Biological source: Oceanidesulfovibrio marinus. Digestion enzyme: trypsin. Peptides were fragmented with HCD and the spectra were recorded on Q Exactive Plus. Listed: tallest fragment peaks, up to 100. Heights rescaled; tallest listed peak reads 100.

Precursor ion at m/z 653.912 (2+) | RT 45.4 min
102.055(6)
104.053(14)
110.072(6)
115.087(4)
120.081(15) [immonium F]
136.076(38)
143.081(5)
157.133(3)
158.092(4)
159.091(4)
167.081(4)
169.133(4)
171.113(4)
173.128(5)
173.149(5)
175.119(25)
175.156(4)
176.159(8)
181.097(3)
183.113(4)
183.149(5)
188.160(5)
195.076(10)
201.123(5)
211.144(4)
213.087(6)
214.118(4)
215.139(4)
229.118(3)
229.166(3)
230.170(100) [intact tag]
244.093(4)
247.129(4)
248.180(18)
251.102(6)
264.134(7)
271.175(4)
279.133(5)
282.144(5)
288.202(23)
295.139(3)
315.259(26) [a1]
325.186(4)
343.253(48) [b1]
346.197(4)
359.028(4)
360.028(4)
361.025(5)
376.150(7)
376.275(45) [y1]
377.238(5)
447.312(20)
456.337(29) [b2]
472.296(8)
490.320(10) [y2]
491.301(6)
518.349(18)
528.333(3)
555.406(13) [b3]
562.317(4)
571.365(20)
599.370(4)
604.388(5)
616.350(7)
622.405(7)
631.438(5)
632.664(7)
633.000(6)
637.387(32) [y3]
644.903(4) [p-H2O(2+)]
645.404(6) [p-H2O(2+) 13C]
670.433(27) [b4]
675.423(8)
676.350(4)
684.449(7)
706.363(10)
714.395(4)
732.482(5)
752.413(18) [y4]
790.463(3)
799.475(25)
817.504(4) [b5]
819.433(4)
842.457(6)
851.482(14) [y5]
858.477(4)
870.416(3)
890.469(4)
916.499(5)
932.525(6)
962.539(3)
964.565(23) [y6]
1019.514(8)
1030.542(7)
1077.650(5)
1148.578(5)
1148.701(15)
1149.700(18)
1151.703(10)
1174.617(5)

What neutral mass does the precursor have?
1305.809 Da, i.e. (m/z − 1.00728) × 2.

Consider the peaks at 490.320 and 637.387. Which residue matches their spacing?
They sit 147.067 apart, and that matches phenylalanine (F) (residue mass 147.068).

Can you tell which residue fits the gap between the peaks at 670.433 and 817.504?
Difference 147.071, in line with phenylalanine (F) (residue mass 147.068).

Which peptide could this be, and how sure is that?
(+229.16)-ILVDFNK(+229.16) 99%
Probable co-eluting peptide: (+229.16)-FANWAAELR, 2+, precursor 653.86. Ions: 175.119 (y1); 288.202 (y2); 562.317 (b3); 819.433 (b5); 890.469 (b6); 1019.514 (b7)